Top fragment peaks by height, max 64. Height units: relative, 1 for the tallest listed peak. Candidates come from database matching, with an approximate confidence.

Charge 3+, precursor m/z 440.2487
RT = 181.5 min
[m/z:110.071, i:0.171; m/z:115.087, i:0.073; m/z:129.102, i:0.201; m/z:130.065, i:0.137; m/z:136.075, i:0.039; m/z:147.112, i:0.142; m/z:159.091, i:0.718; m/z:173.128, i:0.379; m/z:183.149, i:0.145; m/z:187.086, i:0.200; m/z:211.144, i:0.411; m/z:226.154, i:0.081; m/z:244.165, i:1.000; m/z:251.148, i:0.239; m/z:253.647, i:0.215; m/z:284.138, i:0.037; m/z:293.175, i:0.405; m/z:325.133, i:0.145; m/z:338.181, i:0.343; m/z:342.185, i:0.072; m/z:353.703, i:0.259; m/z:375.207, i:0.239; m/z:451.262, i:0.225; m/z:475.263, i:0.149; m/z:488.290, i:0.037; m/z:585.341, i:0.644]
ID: TVHLPWPLMPK, probability 0.99
Molecular formula: C64H99N15O13S; Theoretical neutral mass: 1317.7267 Da; Error: -1.9 ppm; Cleavages seen: 7 of 10; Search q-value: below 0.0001; Protein: DUF4917 domain-containing protein (PP_1406, Q88N10); Taxon: Pseudomonas putida; Residues whose order the peaks leave open: T1-H3, P5-W6
Labelled peaks:
Imm-H: 110.071
y1-H2O+: 129.102
y1+: 147.112
Imm-W: 159.091
a2+: 173.128
internal-LP-CO: 183.149
internal-LP: 211.144
y2-H2O+: 226.154
y2+: 244.165
internal-HL: 251.148
internal-PW: 284.138
y5++: 293.175
b3+: 338.181
internal-PLM: 342.185
y3+: 375.207
b4+: 451.262
y4+: 488.290
y5+: 585.341

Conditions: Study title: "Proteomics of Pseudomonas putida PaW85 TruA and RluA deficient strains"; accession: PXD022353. The sample was prepared from Pseudomonas putida KT2440. The digestion used trypsin. Instrument for these spectra: LTQ Orbitrap XL.